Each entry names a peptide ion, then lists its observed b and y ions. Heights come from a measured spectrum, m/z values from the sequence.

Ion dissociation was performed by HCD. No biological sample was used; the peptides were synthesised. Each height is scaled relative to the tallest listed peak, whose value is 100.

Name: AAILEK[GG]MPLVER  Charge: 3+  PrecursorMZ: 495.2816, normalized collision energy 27
143.0815 (I=9) b2
175.1190 (I=4) y1
256.1656 (I=16) b3
304.1616 (I=6) y2
307.1870 (I=34) y5²⁺
369.2496 (I=5) b4
370.7187 (I=2) b6²⁺
372.7073 (I=1) y6²⁺
403.2299 (I=19) y3
493.7762 (I=11) y7²⁺
498.2922 (I=5) b5
516.3140 (I=14) y4
541.3074 (I=1) b9²⁺
558.2975 (I=10) y8²⁺
613.3668 (I=100) y5
614.8395 (I=29) y9²⁺
671.3816 (I=11) y10²⁺
706.9001 (I=2) y11²⁺
740.4301 (I=9) b6
744.4073 (I=18) y6
871.4706 (I=7) b7
986.5452 (I=5) y7
1115.5878 (I=3) y8

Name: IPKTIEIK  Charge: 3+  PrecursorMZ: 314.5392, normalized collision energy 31
147.1128 (I=76) y1
260.1969 (I=81) y2
366.2367 (I=8) y6²⁺
389.2395 (I=31) y3
414.7631 (I=35) y7²⁺
440.2867 (I=7) b4
502.3235 (I=16) y4
603.3712 (I=100) y5
682.4134 (I=7) b6
731.4662 (I=64) y6

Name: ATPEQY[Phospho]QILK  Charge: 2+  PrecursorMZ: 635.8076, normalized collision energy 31
147.1128 (I=17) y1
173.0921 (I=5) b2
260.1969 (I=10) y2
549.7652 (I=100) y8²⁺
600.2890 (I=2) y9²⁺
744.3691 (I=6) y5
872.4277 (I=11) y6
1001.4703 (I=5) y7
1098.5231 (I=13) y8

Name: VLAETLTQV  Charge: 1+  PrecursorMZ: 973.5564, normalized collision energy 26
213.1598 (I=12) b2
246.1448 (I=14) y2
284.1969 (I=6) b3
347.1925 (I=30) y3
413.2395 (I=26) b4
460.2766 (I=14) y4
514.2871 (I=69) b5
561.3243 (I=26) y5
627.3712 (I=100) b6
690.3668 (I=9) y6
728.4189 (I=50) b7
761.4039 (I=9) y7
856.4775 (I=53) b8